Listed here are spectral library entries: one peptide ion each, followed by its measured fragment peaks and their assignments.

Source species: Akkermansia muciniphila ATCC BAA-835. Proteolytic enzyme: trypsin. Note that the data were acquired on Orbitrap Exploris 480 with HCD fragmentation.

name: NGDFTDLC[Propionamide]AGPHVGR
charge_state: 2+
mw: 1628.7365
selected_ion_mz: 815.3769
mz_array: [508.275, 771.378, 867.426, 807.448, 858.479, 806.418, 472.756, 693.379, 1095.535, 110.071, 622.342, 565.320, 564.817, 1196.582, 980.512, 806.907, 1066.060, 232.140, 287.098, 129.102, 276.166, 805.925, 172.072, 769.911, 557.283, 458.759, 550.819, 1128.625, 797.416, 672.330, 764.401, 175.119, 1343.649, 331.209, 677.367, 867.974, 840.471, 737.375, 841.459, 120.081, 670.388, 736.880, 763.327, 702.380, 1353.688, 650.240, 792.912, 1164.582, 1279.611, 218.150, 826.454, 877.476, 849.522, 784.396, 809.417, 758.355, 785.410, 1299.550, 1407.700, 1122.603, 1398.602, 494.281, 209.102, 729.842]
intensity_array: [999, 927, 764, 698, 621, 585, 557, 504, 493, 491, 479, 453, 436, 436, 436, 426, 423, 357, 339, 330, 307, 289, 247, 220, 217, 201, 192, 175, 163, 152, 149, 144, 141, 139, 132, 132, 129, 125, 124, 120, 117, 115, 109, 108, 108, 108, 107, 106, 106, 101, 99, 97, 95, 95, 94, 93, 92, 90, 89, 86, 84, 82, 81, 81]
annotation: [null, null, "y8", null, null, null, null, "y7", "y10", "imm H", "y6", "y5", null, "y11", "y9", null, null, "y2", "b3", null, null, null, "b2", null, null, null, null, null, null, "y12++", null, "y1", "y12", "y3", null, null, null, null, null, "imm F", null, null, "b7", null, null, "b6", null, null, null, null, null, null, null, null, null, "y14++", null, "b12", null, null, "b13", null, null, "y13++"]
Conf.: 90%

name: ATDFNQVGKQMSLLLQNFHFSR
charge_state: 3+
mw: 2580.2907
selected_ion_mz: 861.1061
mz_array: [935.449, 1048.532, 807.390, 129.102, 1161.613, 546.279, 903.479, 409.220, 693.347, 953.515, 524.769, 288.117, 101.071, 1074.563, 270.108, 645.317, 953.000, 120.081, 855.442, 459.716, 918.428, 1361.728, 776.358, 677.290, 110.071, 262.152, 173.092, 645.795, 104.053, 1074.073, 982.525, 145.097, 175.119, 136.075, 1274.713, 1017.042, 1031.502, 654.302, 581.313, 758.417, 1008.526, 660.261, 1089.543, 802.417, 1420.680, 701.843, 967.520, 459.221, 759.325, 982.211, 407.192, 549.232, 186.124, 468.225, 811.443, 1147.598, 1307.590, 917.444, 1205.104, 155.081, 874.974, 505.207, 937.996, 803.747]
intensity_array: [999, 853, 633, 459, 409, 396, 355, 335, 320, 241, 217, 205, 198, 196, 182, 179, 179, 176, 171, 171, 168, 168, 168, 166, 164, 162, 155, 152, 141, 136, 134, 126, 125, 125, 121, 120, 118, 118, 117, 112, 111, 109, 107, 106, 99, 99, 99, 98, 98, 93, 92, 92, 92, 91, 88, 88, 87, 84, 84, 82, 78, 78, 78, 77]
annotation: ["y7", "y8", "y6", null, "y9", "y4", "y15++", "y3", "y5", null, "y8++", "b3", "imm Q", null, "b3-H2O", null, "y16++", "imm F", null, "y7-NH3++", "y7-NH3", "y11", "b7", "b6", "imm H", "y2", "b2", "b12-NH3++", "imm M", "y18++", null, "a2", "y1", null, "y10", "y17++", "y8-NH3", "b12++", "y9++", null, "y17-NH3++", "b6-NH3", "b10", "y13-NH3++", "b13", "b13-H2O++", null, "y7-H2O++", "b7-NH3", null, null, "b5", "int. GK", "y7++", null, "y19++", "b12", "y7-H2O", "y20++", "b2-H2O", "y14++", "int. DFNQ", null, "y20+++"]
Conf.: 99%

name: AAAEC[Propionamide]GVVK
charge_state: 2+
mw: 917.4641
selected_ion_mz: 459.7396
mz_array: [776.397, 115.087, 143.081, 576.317, 110.071, 705.359, 129.102, 450.718, 781.384, 147.113, 388.699, 847.434, 175.119, 570.267, 684.329, 246.182, 201.087, 130.086, 331.142, 235.119, 531.223, 687.349, 498.596, 402.273, 391.195, 173.091, 214.119, 442.278, 453.909, 402.692, 454.243, 503.224, 516.751, 102.055, 169.097, 498.261, 155.082, 535.281, 498.931, 136.076, 430.209, 804.376, 147.058, 574.354, 627.306, 441.250, 625.319, 382.193, 260.198, 414.180, 630.295, 616.317, 607.307, 327.130, 424.221, 542.272, 120.081, 442.176, 720.299, 604.317, 407.204, 758.385, 591.806, 667.323]
intensity_array: [999, 762, 692, 592, 528, 490, 317, 302, 296, 259, 201, 177, 172, 171, 167, 138, 137, 129, 126, 124, 117, 117, 116, 113, 108, 104, 95, 85, 78, 74, 70, 66, 66, 61, 60, 60, 56, 56, 54, 51, 50, 50, 49, 49, 46, 44, 44, 44, 43, 42, 41, 41, 39, 38, 37, 37, 36, 35, 35, 35, 34, 34, 33, 33]
annotation: ["y7", "a2", "b2", "y5", null, "y6", "y1-H2O", null, null, "y1", "y7++", "y8", null, null, null, "y2", "int. AE", "y1-NH3", "int. C[Propionamide]GV", null, null, "y6-H2O", null, "y4", null, "int. AE-CO", "b3", null, null, null, null, null, null, "imm E", null, null, null, null, null, null, "int. C[Propionamide]GVV", null, null, null, null, null, null, null, null, null, null, null, null, null, "y8++", null, null, null, null, null, null, "y7-H2O", null, null]
Conf.: 90%